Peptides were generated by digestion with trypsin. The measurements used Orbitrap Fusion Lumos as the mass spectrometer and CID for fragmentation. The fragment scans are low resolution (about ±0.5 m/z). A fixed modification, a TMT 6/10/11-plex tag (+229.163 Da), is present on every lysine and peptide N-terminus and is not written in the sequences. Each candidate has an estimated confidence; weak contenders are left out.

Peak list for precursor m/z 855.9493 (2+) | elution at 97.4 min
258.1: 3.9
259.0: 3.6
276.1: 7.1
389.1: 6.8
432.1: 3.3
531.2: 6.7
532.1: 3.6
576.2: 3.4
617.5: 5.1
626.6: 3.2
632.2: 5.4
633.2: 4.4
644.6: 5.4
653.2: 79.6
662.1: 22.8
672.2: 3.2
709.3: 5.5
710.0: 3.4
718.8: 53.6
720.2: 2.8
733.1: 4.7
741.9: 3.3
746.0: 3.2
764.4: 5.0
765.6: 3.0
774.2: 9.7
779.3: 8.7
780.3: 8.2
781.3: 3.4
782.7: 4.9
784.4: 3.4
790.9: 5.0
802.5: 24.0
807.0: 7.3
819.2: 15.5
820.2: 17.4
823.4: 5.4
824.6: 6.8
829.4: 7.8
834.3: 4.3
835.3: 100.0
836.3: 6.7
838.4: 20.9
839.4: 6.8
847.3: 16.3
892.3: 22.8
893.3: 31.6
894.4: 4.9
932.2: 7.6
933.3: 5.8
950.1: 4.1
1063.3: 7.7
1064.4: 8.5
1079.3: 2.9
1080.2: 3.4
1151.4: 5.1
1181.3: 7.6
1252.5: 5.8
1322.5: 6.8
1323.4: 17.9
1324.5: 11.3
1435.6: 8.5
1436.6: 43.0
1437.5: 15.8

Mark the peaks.
y3 389.1, y8 819.2, y9 932.2, y10 1079.3, b2 432.1, b3 531.2, b4 632.2, b5 779.3, b6 892.3, b8 1063.3, b11 1322.5, b12 1435.6, y9 isotope 933.3

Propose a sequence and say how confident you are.
MAVTFIGNSTAIQE
Certainty: confident
Other contenders: -